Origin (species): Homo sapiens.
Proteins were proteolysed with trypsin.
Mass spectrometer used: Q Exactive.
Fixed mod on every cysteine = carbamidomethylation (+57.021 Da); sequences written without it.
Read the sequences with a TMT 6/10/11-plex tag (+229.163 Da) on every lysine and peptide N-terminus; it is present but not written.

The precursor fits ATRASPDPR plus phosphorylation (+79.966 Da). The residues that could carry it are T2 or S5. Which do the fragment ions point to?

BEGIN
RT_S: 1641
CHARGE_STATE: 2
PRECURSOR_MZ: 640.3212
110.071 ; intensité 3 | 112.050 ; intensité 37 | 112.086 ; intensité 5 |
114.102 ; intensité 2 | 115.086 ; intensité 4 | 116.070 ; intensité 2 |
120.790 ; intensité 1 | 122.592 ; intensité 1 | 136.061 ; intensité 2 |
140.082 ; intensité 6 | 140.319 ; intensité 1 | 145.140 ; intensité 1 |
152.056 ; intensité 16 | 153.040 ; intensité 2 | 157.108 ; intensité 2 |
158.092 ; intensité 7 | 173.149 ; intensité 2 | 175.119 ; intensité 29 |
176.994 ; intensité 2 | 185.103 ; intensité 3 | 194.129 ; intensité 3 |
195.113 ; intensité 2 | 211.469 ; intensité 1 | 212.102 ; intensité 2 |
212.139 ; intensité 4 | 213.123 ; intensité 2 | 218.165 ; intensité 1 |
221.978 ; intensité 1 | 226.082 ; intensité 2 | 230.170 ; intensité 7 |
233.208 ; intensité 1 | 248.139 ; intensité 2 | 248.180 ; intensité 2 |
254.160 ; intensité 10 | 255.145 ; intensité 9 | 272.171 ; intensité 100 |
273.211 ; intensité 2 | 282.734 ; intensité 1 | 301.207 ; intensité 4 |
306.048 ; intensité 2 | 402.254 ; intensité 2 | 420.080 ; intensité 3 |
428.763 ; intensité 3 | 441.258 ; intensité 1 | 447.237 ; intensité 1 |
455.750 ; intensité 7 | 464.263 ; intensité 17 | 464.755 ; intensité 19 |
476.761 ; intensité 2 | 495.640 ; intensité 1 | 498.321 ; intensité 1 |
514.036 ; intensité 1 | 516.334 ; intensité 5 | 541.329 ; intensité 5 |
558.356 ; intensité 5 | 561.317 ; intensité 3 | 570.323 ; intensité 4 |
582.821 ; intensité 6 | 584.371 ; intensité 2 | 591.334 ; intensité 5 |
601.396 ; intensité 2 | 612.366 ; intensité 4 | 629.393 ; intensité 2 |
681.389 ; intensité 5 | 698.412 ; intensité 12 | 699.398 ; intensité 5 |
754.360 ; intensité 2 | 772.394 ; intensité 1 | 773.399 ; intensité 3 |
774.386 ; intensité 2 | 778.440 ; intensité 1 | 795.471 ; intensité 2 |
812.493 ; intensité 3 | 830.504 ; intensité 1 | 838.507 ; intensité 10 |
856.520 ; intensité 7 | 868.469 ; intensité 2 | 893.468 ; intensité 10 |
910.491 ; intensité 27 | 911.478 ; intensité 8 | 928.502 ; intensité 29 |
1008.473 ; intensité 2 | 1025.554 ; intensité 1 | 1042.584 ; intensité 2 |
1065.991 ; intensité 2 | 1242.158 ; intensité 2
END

Looking at b2 at 402.254, b3 at 558.356 and b4 at 629.393, the match is with S5, not with T2. The site of modification is S5; the peptide is ATRAS(+79.97)PDPR.

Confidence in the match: very strong, 99%
Fragment matches: R-NH3 immonium (112.086) | y1-H2O (157.108) | y1-NH3 (158.092) | y1 (175.119) | cleaved tag (230.170) | y2-H2O (254.160) | y2-NH3 (255.145) | y2 (272.171) | a1 (273.211) | b1 (301.207) | b2 (402.254) | b7-H3PO4++ (455.750) | b3-NH3 (541.329) | b3 (558.356) | p-H3PO4++ (591.334) | a4 (601.396) | b4-NH3 (612.366) | b4 (629.393) | b5-H3PO4 (698.412) | b6-H3PO4 (795.471) | b7-H3PO4 (910.491) | b7 (1008.473)